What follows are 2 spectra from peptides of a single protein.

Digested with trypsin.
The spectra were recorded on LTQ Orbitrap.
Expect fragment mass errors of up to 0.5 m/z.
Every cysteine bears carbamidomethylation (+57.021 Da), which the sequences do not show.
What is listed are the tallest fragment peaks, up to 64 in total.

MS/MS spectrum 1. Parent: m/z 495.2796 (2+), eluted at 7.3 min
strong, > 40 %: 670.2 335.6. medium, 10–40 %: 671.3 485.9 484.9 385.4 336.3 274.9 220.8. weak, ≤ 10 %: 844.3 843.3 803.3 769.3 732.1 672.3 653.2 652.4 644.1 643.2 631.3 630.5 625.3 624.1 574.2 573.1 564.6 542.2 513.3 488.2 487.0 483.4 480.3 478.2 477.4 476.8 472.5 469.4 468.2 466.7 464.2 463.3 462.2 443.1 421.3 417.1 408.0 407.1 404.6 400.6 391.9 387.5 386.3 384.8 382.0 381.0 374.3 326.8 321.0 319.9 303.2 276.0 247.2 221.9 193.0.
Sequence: GYVPGNVRK, almost certain
Fragment annotation: {"a2": 193.0, "b2": 220.8, "b3": 319.9, "y6^2": 335.6, "y7^2": 385.4, "prec-H2O^2": 485.9, "y5": 573.1, "y5 isotope": 574.2, "y6-NH3": 653.2, "y6": 670.2, "y6 isotope": 671.3, "y7": 769.3}

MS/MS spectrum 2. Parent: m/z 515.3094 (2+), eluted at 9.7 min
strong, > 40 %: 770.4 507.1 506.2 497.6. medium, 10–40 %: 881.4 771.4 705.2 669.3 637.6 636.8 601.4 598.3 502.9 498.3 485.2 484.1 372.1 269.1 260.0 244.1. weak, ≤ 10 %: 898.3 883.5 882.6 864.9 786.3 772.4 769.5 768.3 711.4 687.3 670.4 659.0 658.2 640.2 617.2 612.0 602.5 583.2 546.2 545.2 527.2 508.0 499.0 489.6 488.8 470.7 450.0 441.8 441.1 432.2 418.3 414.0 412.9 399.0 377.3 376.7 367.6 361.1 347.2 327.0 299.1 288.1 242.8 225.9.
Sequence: MQTALLKPK, almost certain
Fragment annotation: {"y2": 244.1, "b2": 260.0, "b3": 361.1, "y3": 372.1, "b4-H2O": 414.0, "y4": 485.2, "prec-H2O^2": 506.2, "b5-H2O": 527.2, "b5": 545.2, "y5": 598.3, "b6-H2O": 640.2, "b6": 658.2, "b6 isotope": 659.0, "y6": 669.3, "y6 isotope": 670.4, "b7-H2O": 768.3, "y7": 770.4, "y7 isotope": 771.4, "b7": 786.3, "y8-NH3": 881.4, "y8-NH3 isotope": 882.6, "y8": 898.3}

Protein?
DNA-directed RNA polymerase subunit alpha (rpoA, B2UEJ3, Ralstonia pickettii).

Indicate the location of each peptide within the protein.
MQTALLKPK (1-9), GYVPGNVRK (147-155).

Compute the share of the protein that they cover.
6% of the sequence (18 out of 326 residues).